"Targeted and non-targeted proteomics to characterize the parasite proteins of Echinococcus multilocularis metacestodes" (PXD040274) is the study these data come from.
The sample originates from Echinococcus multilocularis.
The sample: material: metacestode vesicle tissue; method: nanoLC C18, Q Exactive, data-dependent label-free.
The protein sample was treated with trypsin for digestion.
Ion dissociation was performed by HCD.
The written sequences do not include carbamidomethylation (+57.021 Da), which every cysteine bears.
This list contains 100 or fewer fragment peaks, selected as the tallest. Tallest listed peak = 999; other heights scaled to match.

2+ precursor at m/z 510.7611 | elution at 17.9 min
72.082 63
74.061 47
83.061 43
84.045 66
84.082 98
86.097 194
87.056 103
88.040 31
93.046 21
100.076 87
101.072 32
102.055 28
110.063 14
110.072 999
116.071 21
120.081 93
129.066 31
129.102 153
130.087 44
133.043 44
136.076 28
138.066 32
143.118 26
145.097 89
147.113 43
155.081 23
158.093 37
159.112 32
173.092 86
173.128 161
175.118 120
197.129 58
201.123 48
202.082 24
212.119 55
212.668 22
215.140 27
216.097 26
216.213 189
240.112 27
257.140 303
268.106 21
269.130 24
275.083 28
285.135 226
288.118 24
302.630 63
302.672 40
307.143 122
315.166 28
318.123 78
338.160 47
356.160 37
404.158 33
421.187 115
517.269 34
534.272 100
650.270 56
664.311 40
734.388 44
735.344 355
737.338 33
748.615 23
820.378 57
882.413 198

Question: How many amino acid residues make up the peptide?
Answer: Number of residues: 9.

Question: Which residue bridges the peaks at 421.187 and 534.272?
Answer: Measured gap 113.085 versus residue mass 113.084: a match to leucine or isoleucine (L/I).

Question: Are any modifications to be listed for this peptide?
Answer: None to report.

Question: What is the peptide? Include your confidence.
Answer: ATNSLINCK
Chance of being right: 99%

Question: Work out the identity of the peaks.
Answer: 74.061: T immonium, 84.082: K-NH3 immonium, 86.097: L/I immonium, 87.056: N immonium, 129.102: y1-H2O, 130.087: y1-NH3, 133.043: C(cam) immonium, 145.097: a2, 147.113: y1, 155.081: b2-H2O, 173.092: b2, 307.143: y2, 356.160: b4-H2O, 404.158: y3-NH3, 421.187: y3, 534.272: y4, 734.388: y6

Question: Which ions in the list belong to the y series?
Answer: y1, y2, y3, y4 and y6.